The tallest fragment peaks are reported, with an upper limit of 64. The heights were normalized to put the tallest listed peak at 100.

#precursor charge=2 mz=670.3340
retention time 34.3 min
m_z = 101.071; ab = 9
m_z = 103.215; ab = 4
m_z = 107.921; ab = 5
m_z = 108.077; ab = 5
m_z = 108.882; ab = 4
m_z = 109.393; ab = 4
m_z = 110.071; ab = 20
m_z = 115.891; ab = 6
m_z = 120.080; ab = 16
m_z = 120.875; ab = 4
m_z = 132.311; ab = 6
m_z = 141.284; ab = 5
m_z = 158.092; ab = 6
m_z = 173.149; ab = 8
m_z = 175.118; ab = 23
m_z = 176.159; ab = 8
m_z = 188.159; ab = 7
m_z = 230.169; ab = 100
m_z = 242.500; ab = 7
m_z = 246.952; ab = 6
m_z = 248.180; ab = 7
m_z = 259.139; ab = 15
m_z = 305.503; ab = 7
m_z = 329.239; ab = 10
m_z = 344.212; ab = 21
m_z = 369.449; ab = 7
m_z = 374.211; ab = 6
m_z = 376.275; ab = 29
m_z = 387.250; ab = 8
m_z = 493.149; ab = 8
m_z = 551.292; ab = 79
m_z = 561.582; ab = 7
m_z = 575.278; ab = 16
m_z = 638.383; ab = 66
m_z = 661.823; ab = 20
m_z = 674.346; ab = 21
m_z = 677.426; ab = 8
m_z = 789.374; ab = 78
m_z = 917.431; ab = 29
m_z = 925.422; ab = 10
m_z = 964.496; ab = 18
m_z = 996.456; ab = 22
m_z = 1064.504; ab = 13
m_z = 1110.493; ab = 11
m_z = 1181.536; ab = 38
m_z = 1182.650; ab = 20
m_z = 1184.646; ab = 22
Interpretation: (tmt)-NAC(cam)VDQFTR
Confidence: 99%
PTMs: a TMT 6/10/11-plex tag on the N-terminus and carbamidomethylation on C3
Chemical formula: C53[13C]4H91N16[15N]O18S
Error: -1.4 ppm
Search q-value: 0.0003
Source protein: Xanthine dehydrogenase/oxidase (XDH, Q9MYW6)
Precursor neutral mass: 1338.653 Da
Identified fragments:
230.169: whole tag
551.292: y4
789.374: b5
917.431: b6
175.118: y1
996.456: y8
344.212: b1
674.346: b4
661.823: precursor-NH3 2+
120.080: imm F
575.278: b3
259.139: y2-NH3
1064.504: b7
925.422: y7
101.071: imm Q
387.250: a2
158.092: y1-NH3

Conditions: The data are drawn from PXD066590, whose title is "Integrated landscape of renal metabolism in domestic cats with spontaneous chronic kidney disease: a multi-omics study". Derived from Felis catus. The sample: material: kidney cortex. For digestion, trypsin was used. Run on Orbitrap Fusion Lumos.